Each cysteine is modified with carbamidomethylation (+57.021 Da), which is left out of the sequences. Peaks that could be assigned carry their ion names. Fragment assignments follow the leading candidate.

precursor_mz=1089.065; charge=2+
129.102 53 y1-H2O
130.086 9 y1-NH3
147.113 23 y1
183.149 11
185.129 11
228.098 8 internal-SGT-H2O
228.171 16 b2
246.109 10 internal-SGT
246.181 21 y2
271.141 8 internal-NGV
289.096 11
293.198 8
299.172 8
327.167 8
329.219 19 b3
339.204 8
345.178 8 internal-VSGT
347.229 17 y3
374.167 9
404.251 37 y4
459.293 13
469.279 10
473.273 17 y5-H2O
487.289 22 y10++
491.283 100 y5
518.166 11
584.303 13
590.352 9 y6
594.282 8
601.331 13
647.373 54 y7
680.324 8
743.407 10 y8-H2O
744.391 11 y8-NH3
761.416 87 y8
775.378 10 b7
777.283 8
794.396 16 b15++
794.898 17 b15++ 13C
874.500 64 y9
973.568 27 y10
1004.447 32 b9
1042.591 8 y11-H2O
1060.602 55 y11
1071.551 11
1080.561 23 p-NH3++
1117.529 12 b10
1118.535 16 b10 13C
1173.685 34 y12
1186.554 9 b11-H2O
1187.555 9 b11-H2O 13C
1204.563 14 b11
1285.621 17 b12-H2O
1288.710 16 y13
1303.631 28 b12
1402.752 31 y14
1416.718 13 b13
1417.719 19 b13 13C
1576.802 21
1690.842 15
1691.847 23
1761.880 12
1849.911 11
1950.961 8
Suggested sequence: KVTATNCNDLSVINGVSGTVK
Match confidence: confident, 99%
Modifications: only the fixed ones
Theoretical neutral mass: 2176.1158 Da
Share of listed intensity explained: 79%
Cleavages seen: 16 of 20
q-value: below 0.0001
Species: Prevotella intermedia
Neutral mass: 2176.115 Da
Residues the ladder does not order: K1-V2, A4-C7

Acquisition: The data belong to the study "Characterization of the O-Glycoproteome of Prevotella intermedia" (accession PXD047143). Biological source: Prevotella intermedia ATCC 25611 = DSM 20706. Conditions of this sample: strain: ATCC 25611. The proteins were cleaved with trypsin. Instrument of acquisition: Orbitrap Fusion Lumos.